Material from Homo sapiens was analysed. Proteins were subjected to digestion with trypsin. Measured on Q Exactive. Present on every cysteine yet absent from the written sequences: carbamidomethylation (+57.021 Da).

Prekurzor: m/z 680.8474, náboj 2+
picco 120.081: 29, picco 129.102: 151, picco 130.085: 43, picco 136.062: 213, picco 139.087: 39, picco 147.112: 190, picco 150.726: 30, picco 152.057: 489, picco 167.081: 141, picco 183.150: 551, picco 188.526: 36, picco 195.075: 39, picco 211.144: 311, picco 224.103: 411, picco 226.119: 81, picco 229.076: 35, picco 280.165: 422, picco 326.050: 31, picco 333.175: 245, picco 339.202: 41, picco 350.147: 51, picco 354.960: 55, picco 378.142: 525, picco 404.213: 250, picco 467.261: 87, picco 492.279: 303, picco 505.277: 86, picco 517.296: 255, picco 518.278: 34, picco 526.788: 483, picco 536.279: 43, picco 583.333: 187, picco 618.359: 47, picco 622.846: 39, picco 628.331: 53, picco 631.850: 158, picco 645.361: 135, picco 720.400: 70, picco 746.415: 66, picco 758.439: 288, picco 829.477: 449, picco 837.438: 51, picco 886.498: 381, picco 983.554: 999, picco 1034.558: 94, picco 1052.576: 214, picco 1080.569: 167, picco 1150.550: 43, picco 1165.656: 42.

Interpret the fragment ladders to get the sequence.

Given a precursor m/z of 680.8474 and a charge of 2+, the neutral mass equals 1359.680 Da.

The y ions, taken from the C-terminus, build up from water plus a proton (19.018):
y1 147.112: +128.094 = K
y? 333.175: +186.063 = a gap consistent with W, or A + D, or E + G
y? 404.213: +71.038 = A
y? 517.296: +113.083 = L/I
y? 645.361: +128.065 = Q
y? 758.439: +113.078 = L/I
y? 829.477: +71.038 = A
y? 886.498: +57.021 = G
y? 983.554: +97.056 = P
y? 1150.550: +166.996 = S(+79.97)
Subtract the last y ion from the whole peptide (MH+): 210.14 = a gap consistent with L/I + P

b fragments, read from the N-terminus, starting with one proton (1.007):
b2 211.144: +210.137 = a gap consistent with L/I + P
b3 378.142: +166.998 = S(+79.97)

These singly charged ions give only part of the sequence: [210.137 Da]S[Phospho]PGALQLA[186.063 Da]K. Leu and Ile weigh the same, so both are written L.

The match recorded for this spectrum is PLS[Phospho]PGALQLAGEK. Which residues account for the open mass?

210.137 Da is PL, whose residues add up to 210.137.
186.063 Da is GE, whose residues add up to 186.064.
Its calculated mass is 1359.680 Da, and the precursor gives 1359.680.

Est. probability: 99%
Ion assignments: 147.11: y1; 333.18: y3; 404.21: y4; 517.30: y5; 645.36: y6; 758.44: y7; 829.48: y8; 886.50: y9; 983.55: y10; 492.28: y10++; 1150.55: y11; 211.14: b2; 378.14: b3; 129.10: y1-H2O; 130.09: y1-NH3; 628.33: y6-NH3; 1052.58: y11-H3PO4; 526.79: y11-H3PO4++; 1165.66: y12-H3PO4; 583.33: y12-H3PO4++; 280.17: b3-H3PO4; 505.28: b6-H3PO4; 618.36: b7-H3PO4; 746.42: b8-H3PO4; 183.15: a2; 350.15: a3; 226.12: internal PGA; 339.20: internal PGAL; 467.26: internal PGALQ